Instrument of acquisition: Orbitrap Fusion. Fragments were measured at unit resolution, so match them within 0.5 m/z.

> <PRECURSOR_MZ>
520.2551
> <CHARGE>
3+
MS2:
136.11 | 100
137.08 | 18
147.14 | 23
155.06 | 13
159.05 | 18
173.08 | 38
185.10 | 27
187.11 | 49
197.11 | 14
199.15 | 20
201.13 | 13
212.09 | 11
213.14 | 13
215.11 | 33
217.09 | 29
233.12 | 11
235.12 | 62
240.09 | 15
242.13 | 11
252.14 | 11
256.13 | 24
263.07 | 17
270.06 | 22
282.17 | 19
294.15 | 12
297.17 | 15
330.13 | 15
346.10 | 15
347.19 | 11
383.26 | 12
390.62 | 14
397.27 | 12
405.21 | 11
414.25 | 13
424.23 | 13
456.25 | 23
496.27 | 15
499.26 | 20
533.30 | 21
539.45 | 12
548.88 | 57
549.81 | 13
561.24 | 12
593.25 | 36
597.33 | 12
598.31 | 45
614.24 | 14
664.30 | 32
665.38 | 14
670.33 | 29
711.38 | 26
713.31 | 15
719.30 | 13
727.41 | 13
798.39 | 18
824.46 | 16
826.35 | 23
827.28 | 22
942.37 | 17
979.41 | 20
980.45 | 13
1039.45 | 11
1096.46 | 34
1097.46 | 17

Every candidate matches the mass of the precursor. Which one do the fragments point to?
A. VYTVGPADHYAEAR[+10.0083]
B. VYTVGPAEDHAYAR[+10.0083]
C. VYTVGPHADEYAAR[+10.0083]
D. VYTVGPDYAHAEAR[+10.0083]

The answer is VYTVGPDYAHAEAR[+10.0083], option D. Matching b and y ions: 9 for A, 8 for B, 8 for C and 14 for D.

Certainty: secure, 99%
Peak labels: 136.11 immonium Y, 235.12 a2, 548.88 y10 2+, 598.31 y11 2+, 593.25 y5, 1096.46 y10, 664.30 y6, 185.10 y1, 256.13 y2, 456.25 y4, 942.37 y8, 263.07 b2, 1097.46 y10 isotope, 297.17 y5 2+, 346.10 b3-H2O, 665.38 y6 isotope, 414.25 y7 2+, 1039.45 y9